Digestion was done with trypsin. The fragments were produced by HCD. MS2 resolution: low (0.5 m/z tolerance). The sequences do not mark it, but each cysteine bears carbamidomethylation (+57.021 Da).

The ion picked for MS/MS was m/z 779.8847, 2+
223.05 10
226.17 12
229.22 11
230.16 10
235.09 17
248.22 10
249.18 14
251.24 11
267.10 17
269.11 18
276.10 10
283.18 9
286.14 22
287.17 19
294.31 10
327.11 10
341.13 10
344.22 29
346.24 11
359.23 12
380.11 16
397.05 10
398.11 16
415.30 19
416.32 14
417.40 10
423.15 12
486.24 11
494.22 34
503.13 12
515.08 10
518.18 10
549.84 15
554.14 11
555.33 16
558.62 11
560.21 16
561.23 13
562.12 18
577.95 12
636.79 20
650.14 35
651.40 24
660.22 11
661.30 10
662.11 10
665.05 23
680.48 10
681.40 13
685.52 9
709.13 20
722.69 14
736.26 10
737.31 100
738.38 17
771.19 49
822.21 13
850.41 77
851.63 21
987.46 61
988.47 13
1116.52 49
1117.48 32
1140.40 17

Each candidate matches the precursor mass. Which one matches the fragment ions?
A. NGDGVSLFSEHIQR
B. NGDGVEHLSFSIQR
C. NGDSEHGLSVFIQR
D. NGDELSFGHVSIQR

Choose B, NGDGVEHLSFSIQR. The b and y ions that match come to 8 for A, 15 for B, 6 for C and 5 for D.

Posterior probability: 0.99
Peak assignments: {"503.13": "y4", "650.14": "y5", "737.31": "y6", "850.41": "y7", "987.46": "y8", "494.22": "y8++", "1116.52": "y9", "636.79": "y11++", "344.22": "b4", "709.13": "b7", "822.21": "b8", "286.14": "y2-NH3", "398.11": "y3-H2O", "486.24": "y4-NH3", "269.11": "b3-H2O", "327.11": "b4-NH3", "554.14": "b6-H2O", "771.19": "p-H2O++", "738.38": "y6 isotope", "988.47": "y8 isotope", "1117.48": "y9 isotope"}